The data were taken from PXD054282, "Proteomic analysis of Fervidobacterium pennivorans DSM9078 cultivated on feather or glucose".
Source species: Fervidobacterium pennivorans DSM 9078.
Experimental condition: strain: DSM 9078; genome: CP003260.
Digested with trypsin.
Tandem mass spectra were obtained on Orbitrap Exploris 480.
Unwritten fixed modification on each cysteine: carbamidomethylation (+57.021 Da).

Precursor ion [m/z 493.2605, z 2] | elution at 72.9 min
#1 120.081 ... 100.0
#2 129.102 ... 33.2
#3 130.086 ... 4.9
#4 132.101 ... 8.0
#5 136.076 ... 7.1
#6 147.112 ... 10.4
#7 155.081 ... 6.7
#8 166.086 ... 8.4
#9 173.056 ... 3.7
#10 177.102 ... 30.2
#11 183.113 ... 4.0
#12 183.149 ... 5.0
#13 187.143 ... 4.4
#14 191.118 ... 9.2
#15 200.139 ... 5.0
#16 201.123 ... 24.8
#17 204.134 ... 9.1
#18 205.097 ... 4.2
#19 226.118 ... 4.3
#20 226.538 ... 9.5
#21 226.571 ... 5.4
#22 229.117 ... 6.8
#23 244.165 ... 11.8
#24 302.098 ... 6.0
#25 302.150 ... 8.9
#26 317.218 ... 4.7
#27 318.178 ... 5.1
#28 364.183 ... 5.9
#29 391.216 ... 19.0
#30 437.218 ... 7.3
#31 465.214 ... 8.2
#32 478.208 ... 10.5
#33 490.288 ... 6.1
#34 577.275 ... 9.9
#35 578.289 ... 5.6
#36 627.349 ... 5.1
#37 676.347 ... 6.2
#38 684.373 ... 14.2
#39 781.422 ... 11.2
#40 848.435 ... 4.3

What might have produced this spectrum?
{"GFPGFYIGK": "very high"}

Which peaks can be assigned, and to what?
120.08 F immonium; 129.10 y1-H2O; 177.10 a2; 391.22 y7^2+; 684.37 y6; 781.42 y7; 147.11 y1; 204.13 y2; 302.15 b3; 465.21 internal PGFY; 136.08 Y immonium; 155.08 internal PG; 627.35 y5; 130.09 y1-NH3; 317.22 y3; 205.10 b2